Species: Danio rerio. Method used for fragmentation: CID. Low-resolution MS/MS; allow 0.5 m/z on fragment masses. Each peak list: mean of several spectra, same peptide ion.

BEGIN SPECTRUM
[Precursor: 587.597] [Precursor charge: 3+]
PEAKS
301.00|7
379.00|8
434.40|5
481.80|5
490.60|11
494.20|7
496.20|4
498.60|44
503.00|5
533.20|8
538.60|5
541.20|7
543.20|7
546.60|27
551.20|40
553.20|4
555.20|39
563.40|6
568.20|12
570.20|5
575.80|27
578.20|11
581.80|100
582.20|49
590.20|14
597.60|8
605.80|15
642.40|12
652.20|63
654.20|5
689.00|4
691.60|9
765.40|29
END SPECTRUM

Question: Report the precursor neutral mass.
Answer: In daltons, 1759.769, from (m/z − 1.00728) × 3.

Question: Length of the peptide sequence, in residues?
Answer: A total of 17 residues.

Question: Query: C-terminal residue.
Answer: That is arginine (R).

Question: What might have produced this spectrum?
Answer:
1. C[Carbamidomethyl]GHGGVEGNQLTGDGFR (very high)

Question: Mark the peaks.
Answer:
m/z 494.20: y4
m/z 551.20: y5
m/z 652.20: y6
m/z 765.40: y7
m/z 568.20: b6
m/z 498.60: b10(2+)
m/z 555.20: b11(2+)
m/z 605.80: b12(2+)
m/z 691.60: b14(2+)
m/z 533.20: y5-H2O or y10(2+)
m/z 581.80: precursor-H2O(3+)

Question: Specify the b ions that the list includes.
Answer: b6, b10, b11, b12 and b14.

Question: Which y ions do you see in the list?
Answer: y4, y5, y6 and y7.